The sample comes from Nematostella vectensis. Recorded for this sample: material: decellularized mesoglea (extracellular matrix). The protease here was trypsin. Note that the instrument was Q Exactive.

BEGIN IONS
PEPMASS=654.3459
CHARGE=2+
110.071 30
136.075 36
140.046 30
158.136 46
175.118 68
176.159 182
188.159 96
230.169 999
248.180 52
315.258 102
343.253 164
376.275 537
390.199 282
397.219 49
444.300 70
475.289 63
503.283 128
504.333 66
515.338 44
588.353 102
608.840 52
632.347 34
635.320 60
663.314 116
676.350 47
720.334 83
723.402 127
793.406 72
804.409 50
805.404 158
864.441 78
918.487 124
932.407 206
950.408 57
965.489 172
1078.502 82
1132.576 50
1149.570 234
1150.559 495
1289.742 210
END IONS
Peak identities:
230.17: cleaved tag
376.28: y1
390.20: b1
932.41: b6
805.40: y5
503.28: b2
918.49: y6
663.31: b3
588.35: y3
720.33: b4
475.29: a2
635.32: a3
Match: [TMT6plex]-C[Carbamidomethyl]LC[Carbamidomethyl]GPDK[TMT6plex], probable, 95%
Molecular formula: C49[13C]8H96N12[15N]2O16S2; Calculated mass: 1306.6779 Da; Precursor mass error: -0.5 ppm; Matched intensity: 51%; Bonds covered: 5 of 6; Protein match: Rho GTPase-activating protein 5 (NEMVEDRAFT_v1g240750, A7RUA5)